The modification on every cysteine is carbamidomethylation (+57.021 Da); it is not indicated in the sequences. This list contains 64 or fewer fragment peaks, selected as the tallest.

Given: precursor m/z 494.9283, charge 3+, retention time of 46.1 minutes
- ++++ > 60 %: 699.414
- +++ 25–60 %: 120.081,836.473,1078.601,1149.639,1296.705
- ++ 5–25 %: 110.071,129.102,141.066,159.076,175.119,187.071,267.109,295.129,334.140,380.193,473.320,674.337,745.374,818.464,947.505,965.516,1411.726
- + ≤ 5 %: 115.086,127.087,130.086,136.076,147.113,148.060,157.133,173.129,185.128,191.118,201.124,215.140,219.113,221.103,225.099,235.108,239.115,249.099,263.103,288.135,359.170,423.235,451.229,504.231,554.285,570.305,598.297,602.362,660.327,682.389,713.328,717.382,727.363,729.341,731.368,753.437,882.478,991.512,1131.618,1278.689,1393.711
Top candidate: ADFALEHPEAVKR
Assignment confidence: near certain
Matched intensity: 81%; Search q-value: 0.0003; Observed mass: 1481.763 Da
Explained peaks:
  175.119 y1+
  473.320 y4+
  602.362 y5+
  699.414 y6+
  836.473 y7+
  965.516 y8+
  1078.601 y9+
  1149.639 y10+
  1296.705 y11+
  1411.726 y12+
  187.071 b2+
  334.140 b3+
  682.389 y6-NH3+
  818.464 y7-H2O+
  947.505 y8-H2O+
  1131.618 y10-H2O+
  1278.689 y11-H2O+
  1393.711 y12-H2O+
  159.076 a2+
  157.133 int AL-CO
  185.128 int AL
  191.118 int FA-CO
  219.113 int FA
  235.108 int DF-CO
  239.115 int EH-CO
  249.099 int EH-H2O
  263.103 int DF
  267.109 int EH
  380.193 int LEH
  451.229 int ALEH
  110.071 immonium H
  120.081 immonium F

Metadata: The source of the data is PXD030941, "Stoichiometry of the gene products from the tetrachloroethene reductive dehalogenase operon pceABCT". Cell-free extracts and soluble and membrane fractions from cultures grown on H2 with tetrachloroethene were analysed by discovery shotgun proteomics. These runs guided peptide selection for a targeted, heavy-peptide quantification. Protein cleavage by trypsin. The instrument was Orbitrap Exploris 480.